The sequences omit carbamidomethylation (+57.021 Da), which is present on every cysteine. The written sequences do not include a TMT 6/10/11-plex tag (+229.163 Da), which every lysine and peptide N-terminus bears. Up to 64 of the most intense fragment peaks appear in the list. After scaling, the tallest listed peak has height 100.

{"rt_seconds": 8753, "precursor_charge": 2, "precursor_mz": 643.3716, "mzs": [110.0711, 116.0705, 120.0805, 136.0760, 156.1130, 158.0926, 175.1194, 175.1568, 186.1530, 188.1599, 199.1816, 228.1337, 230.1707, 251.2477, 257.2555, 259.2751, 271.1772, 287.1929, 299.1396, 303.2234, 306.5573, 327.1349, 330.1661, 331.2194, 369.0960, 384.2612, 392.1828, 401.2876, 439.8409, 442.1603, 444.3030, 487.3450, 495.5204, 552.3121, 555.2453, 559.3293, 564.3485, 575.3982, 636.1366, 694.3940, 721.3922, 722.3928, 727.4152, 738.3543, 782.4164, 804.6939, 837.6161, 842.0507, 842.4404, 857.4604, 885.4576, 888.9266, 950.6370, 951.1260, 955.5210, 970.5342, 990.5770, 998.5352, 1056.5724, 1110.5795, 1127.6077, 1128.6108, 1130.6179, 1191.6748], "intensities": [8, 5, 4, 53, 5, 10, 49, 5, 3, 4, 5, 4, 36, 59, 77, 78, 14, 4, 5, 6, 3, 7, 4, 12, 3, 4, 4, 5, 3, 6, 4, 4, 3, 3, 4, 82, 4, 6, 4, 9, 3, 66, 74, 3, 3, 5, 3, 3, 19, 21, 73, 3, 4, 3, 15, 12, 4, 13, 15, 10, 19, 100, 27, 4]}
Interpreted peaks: 175.1194 is y1, 401.2876 is y3, 564.3485 is y4, 727.4152 is y5, 842.4404 is y6, 955.5210 is y7, 331.2194 is b1, 444.3030 is b2, 559.3293 is b3, 722.3928 is b4, 885.4576 is b5, 998.5352 is b6, 158.0926 is y1-NH3, 271.1772 is y2-NH3, 384.2612 is y3-NH3, 303.2234 is a1, 694.3940 is a4, 857.4604 is a5, 299.1396 is internal YY-CO, 327.1349 is internal YY, 392.1828 is internal LDY, 442.1603 is internal DYY, 555.2453 is internal LDYY, 136.0760 is Y immonium, 230.1707 is intact tag
Leading candidate: TLDYYLLR
Match confidence: almost certain, 99%
Alternative assignments: n/a
Monoisotopic mass: 1284.7281 Da
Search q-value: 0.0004
Protein match: Talin (MGAL_10B081162, A0A8B6F0P5)
Neutral mass: 1284.729 Da

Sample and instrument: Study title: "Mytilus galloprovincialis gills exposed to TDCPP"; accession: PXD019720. This one is from Mytilus galloprovincialis. The sample: run type: fraction series; material: gills; mixed conditions: control, solvent control (acetone) and TDCPP 10 µg/L at 7 and 28 days; extract: high pH reversed-phase peptide fraction; fraction: fraction 5. The protein sample was treated with trypsin for digestion. The instrument was LTQ Orbitrap Elite.